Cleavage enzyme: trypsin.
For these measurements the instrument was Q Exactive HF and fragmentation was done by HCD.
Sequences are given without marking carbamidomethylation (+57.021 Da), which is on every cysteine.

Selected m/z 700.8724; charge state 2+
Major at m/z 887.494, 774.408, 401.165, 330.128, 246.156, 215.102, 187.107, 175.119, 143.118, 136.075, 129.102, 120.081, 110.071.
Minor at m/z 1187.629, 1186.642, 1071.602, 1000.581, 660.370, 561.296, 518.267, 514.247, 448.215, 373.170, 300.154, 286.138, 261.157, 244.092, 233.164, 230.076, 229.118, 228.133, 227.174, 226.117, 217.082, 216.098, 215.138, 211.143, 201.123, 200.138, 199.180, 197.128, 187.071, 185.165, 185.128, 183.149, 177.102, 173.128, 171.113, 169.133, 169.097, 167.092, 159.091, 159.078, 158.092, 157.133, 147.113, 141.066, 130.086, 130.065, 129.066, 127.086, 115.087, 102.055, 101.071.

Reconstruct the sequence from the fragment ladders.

From precursor m/z 700.8724 and charge 2+, the neutral mass comes to 1399.730 Da.

y-ion series, C-terminus onward, starting at 19.018 (water plus a proton):
y1 175.119: +156.101 = R
y2 246.156: +71.037 = A
y4 448.215: +202.059 = possibly A + M, or D + S (order not shown)
y5 561.296: +113.081 = L/I
y6 660.370: +99.074 = V
y7 774.408: +114.038 = N
y8 887.494: +113.086 = L/I
y9 1000.581: +113.087 = L/I
y10 1071.602: +71.021 = A
y11 1186.642: +115.040 = D
The gap from the last y ion to the whole peptide (MH+) is 214.10, which corresponds to possibly D + V (order not shown)

With a proton (1.007) as the starting point, the b ladder from the N-terminus reads:
b2 215.102: +214.095 = possibly D + V (order not shown)
b3 330.128: +115.026 = D
b4 401.165: +71.037 = A
b5 514.247: +113.082 = L/I

These steps get as far as {214.095}DALLNVL{202.059}AR, leaving the gaps open. L = Leu or Ile.

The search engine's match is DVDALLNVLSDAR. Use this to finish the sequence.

214.095: DV, 214.095 by calculation
202.059: SD, 202.059 by calculation
Total: 1399.731 Da calculated, 1399.730 Da from the precursor.

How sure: 99%
Interpreted peaks:
- y(1)-NH3, 158.092
- y(1), 175.119
- a(2), 187.107
- b(2), 215.102
- y(2), 246.156
- int VDA, 286.138
- int DAL, 300.154
- b(3), 330.128
- a(4), 373.170
- b(4), 401.165
- y(4), 448.215
- b(5), 514.247
- y(5), 561.296
- y(6), 660.370
- y(7), 774.408
- y(8), 887.494
- y(9), 1000.581
- y(10), 1071.602
- y(11), 1186.642